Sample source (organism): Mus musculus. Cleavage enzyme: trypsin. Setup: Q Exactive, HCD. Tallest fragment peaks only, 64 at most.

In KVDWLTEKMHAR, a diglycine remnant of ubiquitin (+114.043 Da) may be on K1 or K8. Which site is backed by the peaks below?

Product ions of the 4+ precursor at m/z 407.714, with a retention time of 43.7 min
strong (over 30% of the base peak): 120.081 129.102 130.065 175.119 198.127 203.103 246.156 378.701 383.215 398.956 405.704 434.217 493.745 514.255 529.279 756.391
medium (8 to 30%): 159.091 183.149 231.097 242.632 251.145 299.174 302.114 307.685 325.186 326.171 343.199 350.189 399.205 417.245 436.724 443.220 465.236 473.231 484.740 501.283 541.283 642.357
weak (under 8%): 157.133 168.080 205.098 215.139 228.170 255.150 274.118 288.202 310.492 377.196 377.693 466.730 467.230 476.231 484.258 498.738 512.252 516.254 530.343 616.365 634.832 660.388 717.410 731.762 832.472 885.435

b3 at 343.199, y6²⁺ at 443.220 and b4 at 529.279 can be explained by K8 but not by K1. The location is K8: KVDWLTEK[+114.0429]MHAR.

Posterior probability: 0.99
Annotated peaks:
imm W: 159.091
y1: 175.119
TE-CO internal: 203.103
LT internal: 215.139
b2: 228.170
TE internal: 231.097
y2: 246.156
DW-CO internal: 274.118
DW internal: 302.114
b3-H2O: 325.186
b3-NH3: 326.171
b3: 343.199
y5²⁺: 378.701
y3: 383.215
y6-H2O²⁺: 434.217
b7²⁺: 436.724
y6²⁺: 443.220
y7-H2O²⁺: 484.740
y7²⁺: 493.745
a4: 501.283
b4-NH3: 512.252
y4: 514.255
b4: 529.279
y8-H2O²⁺: 541.283
b5: 642.357
y5: 756.391
y6: 885.435